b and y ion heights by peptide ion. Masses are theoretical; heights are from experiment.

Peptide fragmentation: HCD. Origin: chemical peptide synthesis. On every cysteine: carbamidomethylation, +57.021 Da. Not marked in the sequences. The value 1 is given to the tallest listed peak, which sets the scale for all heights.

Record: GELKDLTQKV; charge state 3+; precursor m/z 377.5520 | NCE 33
118.086 Th / 0.821 "y1"
187.071 Th / 0.109 "b2"
246.181 Th / 0.185 "y2"
300.155 Th / 0.025 "b3"
374.240 Th / 0.026 "y3"
416.250 Th / 0.018 "y7 2+"
475.287 Th / 0.092 "y4"
537.314 Th / 1.000 "y9 2+"
543.277 Th / 0.079 "b5"
703.398 Th / 0.090 "y6"
831.493 Th / 0.037 "y7"

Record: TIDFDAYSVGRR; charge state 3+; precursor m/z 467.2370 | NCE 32
175.119 Th / 0.077 "y1"
215.139 Th / 0.066 "b2"
287.675 Th / 0.012 "y5 2+"
330.166 Th / 0.018 "b3"
369.206 Th / 0.024 "y6 2+"
388.242 Th / 0.015 "y3"
404.725 Th / 0.401 "y7 2+"
462.238 Th / 0.087 "y8 2+"
487.310 Th / 0.010 "y4"
535.773 Th / 0.424 "y9 2+"
574.342 Th / 0.036 "y5"
593.286 Th / 1.000 "y10 2+"
649.828 Th / 0.075 "y11 2+"
737.405 Th / 0.021 "y6"
808.442 Th / 0.012 "y7"
923.469 Th / 0.014 "y8"
1012.462 Th / 0.011 "b9"

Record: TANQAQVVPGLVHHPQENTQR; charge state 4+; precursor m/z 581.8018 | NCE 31
173.092 Th / 0.046 "b2"
175.119 Th / 0.025 "y1"
287.135 Th / 0.011 "b3"
415.194 Th / 0.038 "b4"
415.874 Th / 0.007 "y10 3+"
436.715 Th / 0.059 "y7 2+"
486.231 Th / 0.047 "b5"
504.927 Th / 0.307 "y13 3+"
518.268 Th / 0.039 "y4"
537.950 Th / 0.018 "y14 3+"
573.774 Th / 0.110 "y9 2+"
614.289 Th / 0.142 "b6"
623.308 Th / 0.050 "y10 2+"
647.311 Th / 0.025 "y5"
679.850 Th / 0.029 "y11 2+"
708.361 Th / 0.097 "y12 2+"
713.358 Th / 0.172 "b7"
756.887 Th / 1.000 "y13 2+"
806.421 Th / 0.055 "y14 2+"
855.955 Th / 0.026 "y15 2+"
872.422 Th / 0.171 "y7"
955.503 Th / 0.013 "y17 2+"
1009.481 Th / 0.062 "y8"
1146.540 Th / 0.024 "y9"

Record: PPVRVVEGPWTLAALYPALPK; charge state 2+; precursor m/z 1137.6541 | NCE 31
147.113 Th / 0.098 "y1"
244.166 Th / 1.000 "y2"
294.181 Th / 0.036 "b3"
357.250 Th / 0.156 "y3"
450.282 Th / 0.066 "b4"
525.340 Th / 0.684 "y5"
549.351 Th / 0.028 "b5"
609.835 Th / 0.142 "b11 2+"
648.419 Th / 0.076 "b6"
666.377 Th / 0.183 "b12 2+"
688.403 Th / 0.205 "y6"
701.896 Th / 0.418 "b13 2+"
737.414 Th / 0.695 "b14 2+"
777.462 Th / 0.311 "b7"
793.956 Th / 0.287 "b15 2+"
801.487 Th / 0.067 "y7"
834.483 Th / 0.027 "b8"
872.524 Th / 0.039 "y8"
875.488 Th / 0.109 "b16 2+"
924.014 Th / 0.045 "b17 2+"
943.561 Th / 0.030 "y9"
959.533 Th / 0.088 "b18 2+"
1016.075 Th / 0.082 "b19 2+"
1117.615 Th / 0.044 "b10"
1218.663 Th / 0.044 "b11"
1331.747 Th / 0.050 "b12"
1402.784 Th / 0.063 "b13"
1473.821 Th / 0.118 "b14"
1497.846 Th / 0.027 "y14"
1586.905 Th / 0.210 "b15"
1626.889 Th / 0.027 "y15"
1749.969 Th / 0.317 "b16"
1918.058 Th / 0.042 "b18"

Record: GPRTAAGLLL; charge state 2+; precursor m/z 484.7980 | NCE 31
132.102 Th / 0.094 "y1"
155.081 Th / 0.003 "b2"
245.186 Th / 0.149 "y2"
277.656 Th / 0.002 "b6 2+"
306.167 Th / 0.011 "b7 2+"
311.183 Th / 0.011 "b3"
362.709 Th / 0.032 "b8 2+"
412.230 Th / 0.008 "b4"
419.251 Th / 0.002 "b9 2+"
483.267 Th / 0.013 "b5"
554.305 Th / 0.036 "b6"
611.326 Th / 0.315 "b7"
724.410 Th / 1.000 "b8"
837.494 Th / 0.163 "b9"

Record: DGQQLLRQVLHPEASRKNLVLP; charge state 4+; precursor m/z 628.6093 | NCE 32
116.071 Th / 1.000 "y1"
173.056 Th / 0.037 "b2"
229.155 Th / 0.143 "y2"
301.114 Th / 0.035 "b3"
406.225 Th / 0.014 "b7 2+"
429.173 Th / 0.020 "b4"
470.254 Th / 0.056 "b8 2+"
519.788 Th / 0.041 "b9 2+"
542.257 Th / 0.016 "b5"
576.330 Th / 0.012 "b10 2+"
610.331 Th / 0.007 "b16 3+"
612.359 Th / 0.020 "y11 2+"
619.699 Th / 0.024 "y16 3+"
644.860 Th / 0.122 "b11 2+"
657.393 Th / 0.035 "y17 3+"
680.888 Th / 0.011 "y12 2+"
691.043 Th / 0.022 "b18 3+"
695.088 Th / 0.011 "y18 3+"
728.738 Th / 0.089 "b19 3+"
737.430 Th / 0.021 "y13 2+"
737.774 Th / 0.026 "y19 3+"
757.907 Th / 0.017 "b13 2+"
761.761 Th / 0.355 "b20 3+"
799.456 Th / 0.570 "b21 3+"
799.468 Th / 0.570 "y21 3+"
939.501 Th / 0.026 "b8"
1038.569 Th / 0.024 "b9"
1092.603 Th / 0.013 "b19 2+"
1142.138 Th / 0.007 "b20 2+"
1151.653 Th / 0.073 "b10"
1288.712 Th / 0.018 "b11"

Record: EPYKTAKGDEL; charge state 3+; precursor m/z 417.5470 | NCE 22
132.102 Th / 1.000 "y1"
495.748 Th / 0.064 "b9 2+"
512.769 Th / 0.052 "y9 2+"
560.269 Th / 0.096 "b10 2+"
561.288 Th / 0.193 "y5"
561.295 Th / 0.193 "y10 2+"
632.325 Th / 0.047 "y6"
733.373 Th / 0.029 "y7"

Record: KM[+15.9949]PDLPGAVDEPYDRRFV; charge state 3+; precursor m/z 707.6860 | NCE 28
118.086 Th / 0.007 "y1"
276.138 Th / 0.181 "b2"
289.182 Th / 0.055 "y4 2+"
476.754 Th / 0.068 "y7 2+"
488.217 Th / 0.009 "b4"
541.275 Th / 0.186 "y8 2+"
577.357 Th / 0.059 "y4"
601.301 Th / 0.016 "b5"
692.384 Th / 0.010 "y5"
698.354 Th / 0.013 "b6"
712.352 Th / 0.030 "y12 2+"
760.878 Th / 0.207 "y13 2+"
817.420 Th / 0.282 "y14 2+"
874.934 Th / 0.043 "y15 2+"
923.460 Th / 1.000 "y16 2+"
952.500 Th / 0.012 "y7"
996.978 Th / 0.083 "y17 2+"
1040.508 Th / 0.033 "b10"
1081.542 Th / 0.026 "y8"

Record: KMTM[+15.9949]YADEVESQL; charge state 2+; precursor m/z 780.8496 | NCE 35
132.102 Th / 0.222 "y1"
260.160 Th / 0.183 "y2"
347.193 Th / 0.204 "y3"
429.180 Th / 0.120 "b7 2+"
493.702 Th / 0.247 "b8 2+"
508.226 Th / 0.191 "b4"
671.289 Th / 0.288 "b5"
742.326 Th / 0.275 "b6"
857.353 Th / 0.500 "b7"
986.396 Th / 1.000 "b8"
1085.464 Th / 0.292 "b9"
1214.507 Th / 0.102 "b10"

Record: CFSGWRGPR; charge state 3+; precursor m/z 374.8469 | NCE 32
175.119 Th / 0.492 "y1"
272.172 Th / 0.025 "y2"
308.106 Th / 0.013 "b2"
329.193 Th / 0.172 "y3"
336.190 Th / 0.062 "y5 2+"
364.701 Th / 0.220 "y6 2+"
408.217 Th / 1.000 "y7 2+"
481.751 Th / 0.446 "y8 2+"
671.374 Th / 0.012 "y5"

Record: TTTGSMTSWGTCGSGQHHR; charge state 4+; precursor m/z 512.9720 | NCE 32
175.119 Th / 0.315 "y1"
203.103 Th / 0.229 "b2"
225.122 Th / 0.048 "y3 2+"
312.178 Th / 0.294 "y2"
347.154 Th / 0.033 "y9 3+"
389.689 Th / 0.114 "y7 2+"
428.188 Th / 0.037 "y11 3+"
449.237 Th / 0.155 "y3"
469.704 Th / 0.411 "y8 2+"
520.228 Th / 0.268 "y9 2+"
548.739 Th / 1.000 "y10 2+"
634.317 Th / 0.155 "y5"
641.778 Th / 0.371 "y11 2+"
685.294 Th / 0.210 "y12 2+"
721.349 Th / 0.098 "y6"
735.818 Th / 0.088 "y13 2+"
778.370 Th / 0.260 "y7"
801.338 Th / 0.032 "y14 2+"
873.365 Th / 0.031 "y16 2+"
938.401 Th / 0.195 "y8"
1096.470 Th / 0.060 "y10"

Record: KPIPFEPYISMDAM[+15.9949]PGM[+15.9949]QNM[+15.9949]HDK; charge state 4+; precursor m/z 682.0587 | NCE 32
147.113 Th / 0.087 "y1"
226.155 Th / 0.136 "b2"
262.140 Th / 0.091 "y2"
339.239 Th / 0.476 "b3"
356.705 Th / 0.074 "b6 2+"
399.199 Th / 0.109 "y3"
405.231 Th / 0.183 "b7 2+"
436.292 Th / 0.093 "b4"
486.763 Th / 0.079 "b8 2+"
543.305 Th / 0.052 "b9 2+"
545.226 Th / 0.601 "y9 2+"
546.234 Th / 0.153 "y4"
583.360 Th / 0.245 "b5"
586.821 Th / 0.028 "b10 2+"
618.744 Th / 0.154 "y10 2+"
654.263 Th / 0.092 "y11 2+"
660.277 Th / 0.083 "y5"
711.776 Th / 0.221 "y12 2+"
712.403 Th / 1.000 "b6"
777.296 Th / 0.121 "y13 2+"
788.336 Th / 0.044 "y6"
809.456 Th / 0.086 "b7"
820.812 Th / 0.438 "y14 2+"
877.354 Th / 0.133 "y15 2+"
972.519 Th / 0.900 "b8"
992.392 Th / 0.078 "y8"
1085.603 Th / 0.135 "b9"
1089.445 Th / 0.813 "y9"

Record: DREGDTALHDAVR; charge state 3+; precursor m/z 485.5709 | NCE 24
175.119 Th / 0.094 "y1"
272.135 Th / 0.016 "b2"
274.187 Th / 0.022 "y2"
287.117 Th / 0.004 "b5 2+"
299.159 Th / 1.000 "y5 2+"
337.641 Th / 0.036 "b6 2+"
345.224 Th / 0.177 "y3"
355.701 Th / 0.286 "y6 2+"
373.159 Th / 0.087 "b7 2+"
391.219 Th / 0.075 "y7 2+"
401.178 Th / 0.008 "b3"
429.701 Th / 0.026 "b8 2+"
441.743 Th / 0.850 "y8 2+"
458.199 Th / 0.031 "b4"
460.251 Th / 0.653 "y4"
498.231 Th / 0.311 "b9 2+"
527.767 Th / 0.039 "y10 2+"
555.744 Th / 0.225 "b10 2+"
573.226 Th / 0.504 "b5"
591.263 Th / 0.108 "b11 2+"
592.289 Th / 0.059 "y11 2+"
597.310 Th / 0.722 "y5"
640.797 Th / 0.082 "b12 2+"
674.274 Th / 0.137 "b6"
710.394 Th / 0.136 "y6"
745.311 Th / 0.506 "b7"
781.432 Th / 0.016 "y7"
858.395 Th / 0.449 "b8"
882.479 Th / 0.004 "y8"

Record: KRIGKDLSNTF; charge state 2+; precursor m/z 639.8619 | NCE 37
166.086 Th / 0.751 "y1"
267.134 Th / 0.524 "y2"
285.203 Th / 0.221 "b2"
449.777 Th / 0.434 "b8 2+"
506.799 Th / 0.284 "b9 2+"
557.322 Th / 0.343 "b10 2+"
583.404 Th / 0.238 "b5"
698.431 Th / 1.000 "b6"
1012.590 Th / 0.462 "b9"